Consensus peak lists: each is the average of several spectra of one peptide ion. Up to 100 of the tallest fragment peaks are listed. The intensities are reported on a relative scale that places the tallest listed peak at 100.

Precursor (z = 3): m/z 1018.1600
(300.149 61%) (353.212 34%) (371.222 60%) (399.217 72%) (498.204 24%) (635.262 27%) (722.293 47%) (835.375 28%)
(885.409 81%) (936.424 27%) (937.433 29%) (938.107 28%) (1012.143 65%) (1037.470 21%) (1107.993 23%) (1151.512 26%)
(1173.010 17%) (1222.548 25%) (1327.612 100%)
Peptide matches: {"ELGVPIVMHDYLTGGFTANTTLSHYC[+57.0215]R": "90%"}
Formula: C135H206N36O41S2; Theoretical neutral mass: 3051.4583 Da; Source protein: Ribulose bisphosphate carboxylase large chain (rbcL, P00874); Residues: 259-285; Species: Zea mays
Peak assignments:
1327.612,y23++
399.217,b4+
1012.143,p-H2O+++
300.149,b3+
371.222,a4+
722.293,y5+
937.433,y25+++
835.375,y6+
936.424,y7+
635.262,y4+
1151.512,y9+
1222.548,y10+
498.204,y3+
1037.470,y8+
1173.010,y20++

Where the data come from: Organism of origin: Zea mays. The fragments were produced by CID.